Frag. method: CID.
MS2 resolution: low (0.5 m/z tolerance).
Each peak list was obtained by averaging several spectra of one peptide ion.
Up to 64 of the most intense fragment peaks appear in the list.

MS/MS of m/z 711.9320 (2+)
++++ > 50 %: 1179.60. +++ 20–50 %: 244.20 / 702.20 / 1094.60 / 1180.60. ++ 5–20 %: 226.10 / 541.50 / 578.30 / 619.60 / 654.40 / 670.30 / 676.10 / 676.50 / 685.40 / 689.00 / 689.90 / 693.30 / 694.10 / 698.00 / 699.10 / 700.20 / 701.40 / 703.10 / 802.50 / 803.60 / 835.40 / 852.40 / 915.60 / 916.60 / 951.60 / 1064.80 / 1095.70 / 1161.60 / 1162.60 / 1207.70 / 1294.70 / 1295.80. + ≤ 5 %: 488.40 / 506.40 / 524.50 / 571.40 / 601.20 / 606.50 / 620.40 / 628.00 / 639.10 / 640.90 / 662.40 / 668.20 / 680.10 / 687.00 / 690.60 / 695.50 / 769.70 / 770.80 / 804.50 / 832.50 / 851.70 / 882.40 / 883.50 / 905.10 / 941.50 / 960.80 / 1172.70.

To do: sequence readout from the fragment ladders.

A precursor at m/z 711.9320 with charge 2+ means a neutral mass of 1421.849 Da.

y series, read from the C-terminus, starting from water plus a proton (19.018):
y2 244.20: +225.18 = a mass that would fit K/Q + P
y 571.40: +327.20 = residues left unassigned
y 670.30: +98.90 = V
y 882.40: +212.10 = a mass that would fit D + P, or L/I + V
y 1094.60: +212.20 = a mass that would fit D + P, or L/I + V
y 1207.70: +113.10 = L/I
y 1294.70: +87.00 = S
Remainder from the last y ion to MH+: 128.16 = K/Q

From a start of one proton (1.007), the b ions read from the N-terminal end:
b 654.40: +653.39 = residues left unassigned
b 852.40: +198.00 = a mass that would fit P + T, or V + V
b 951.60: +99.20 = V
b 1064.80: +113.20 = L/I
b 1179.60: +114.80 = D
Gap from the last b ion to MH+ - H2O: 225.25 = a mass that would fit K/Q + P

Between the cleavages of b 654.40 and y 882.40, by the precursor mass: 112.94 = L/I
Between the cleavages of b 654.40 and y 670.30, by the precursor mass: 99.16 = V

Partial sequence: (K/Q)SL[212.20 Da]LVVVLD[225.18 Da]. L = Leu or Ile.

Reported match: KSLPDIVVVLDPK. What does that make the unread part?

PD weighs 212.080, for the gap of 212.20.
PK weighs 225.148, for the gap of 225.18.
Calculated mass 1421.849 Da; observed 1421.849 Da.

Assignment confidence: 99%
Annotated peaks: 244.20 is y2; 571.40 is y5; 670.30 is y6; 882.40 is y8; 1094.60 is y10; 1207.70 is y11; 1294.70 is y12; 654.40 is b6; 852.40 is b8; 951.60 is b9; 1064.80 is b10; 1179.60 is b11; 226.10 is y2-H2O; 835.40 is b8-NH3; 1161.60 is b11-H2O; 883.50 is y8 isotope; 1095.70 is y10 isotope; 1180.60 is b11 isotope; 1295.80 is y12 isotope